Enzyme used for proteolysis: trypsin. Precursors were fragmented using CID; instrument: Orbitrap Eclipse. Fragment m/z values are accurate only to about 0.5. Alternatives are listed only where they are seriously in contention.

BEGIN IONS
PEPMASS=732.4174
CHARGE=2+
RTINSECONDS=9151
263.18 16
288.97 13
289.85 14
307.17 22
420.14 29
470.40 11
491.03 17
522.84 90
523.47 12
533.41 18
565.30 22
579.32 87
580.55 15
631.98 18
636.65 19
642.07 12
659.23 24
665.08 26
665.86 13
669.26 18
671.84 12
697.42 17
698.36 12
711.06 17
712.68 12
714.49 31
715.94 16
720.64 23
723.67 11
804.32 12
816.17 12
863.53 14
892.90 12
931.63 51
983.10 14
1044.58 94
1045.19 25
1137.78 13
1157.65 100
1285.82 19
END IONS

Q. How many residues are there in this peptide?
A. It contains 9 residues.

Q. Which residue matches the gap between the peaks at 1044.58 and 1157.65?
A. The distance between the peaks is 113.07, which fits the residue mass of leucine or isoleucine (L/I), 113.08.

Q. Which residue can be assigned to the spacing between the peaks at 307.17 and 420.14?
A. Gap 112.97: leucine or isoleucine (L/I), residue mass 113.08.

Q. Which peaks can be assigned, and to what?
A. y2-H2O = 288.97 | y2 = 307.17 | y3 = 420.14 | y4 = 533.41 | p-H2O^2+ = 723.67 | b5 = 931.63 | b6 = 1044.58 | b7 = 1157.65 | b8 = 1285.82

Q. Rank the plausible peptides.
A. (tmtpro)-LVDWIILQC(cam) 0.99

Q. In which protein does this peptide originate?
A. Transgelin-3 (Tagln3, Q9R1Q8), residues 30 to 38 (other genes whose proteins hold it: 1).

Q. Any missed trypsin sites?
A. There are none.

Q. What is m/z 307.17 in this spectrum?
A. m/z 307.17 is labelled y2, which refers to the last 2 residues (QC), charge 1+.